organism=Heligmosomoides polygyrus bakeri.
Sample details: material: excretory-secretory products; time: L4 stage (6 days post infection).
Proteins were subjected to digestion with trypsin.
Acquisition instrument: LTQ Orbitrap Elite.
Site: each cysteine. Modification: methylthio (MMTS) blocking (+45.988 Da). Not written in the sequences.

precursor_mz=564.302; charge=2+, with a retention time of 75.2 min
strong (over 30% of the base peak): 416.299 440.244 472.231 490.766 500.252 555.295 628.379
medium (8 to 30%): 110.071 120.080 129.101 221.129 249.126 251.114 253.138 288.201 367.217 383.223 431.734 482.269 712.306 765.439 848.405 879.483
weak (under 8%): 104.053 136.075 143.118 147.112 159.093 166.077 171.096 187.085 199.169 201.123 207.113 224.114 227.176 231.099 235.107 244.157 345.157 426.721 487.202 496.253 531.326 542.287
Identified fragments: {"imm(H)": 110.071, "imm(F)": 120.080, "y1-H2O+": 129.101, "y1+": 147.112, "a2+": 221.129, "b2+": 249.126, "b3-H2O+": 345.157, "y6++": 383.223, "y3+": 416.299, "y7-NH3++": 431.734, "y7++": 440.244, "y8++": 490.766, "y4+": 531.326, "prec-H2O++": 555.295, "y5+": 628.379, "b6+": 712.306, "y6+": 765.439, "y7+": 879.483}
Peptide: FTNHPDLRK
Estimated confidence: high, 99%
Modifications: none
Protein's organism: Heligmosomoides polygyrus
Measured neutral mass: 1126.589 Da
Cleavage: one end was not made by the enzyme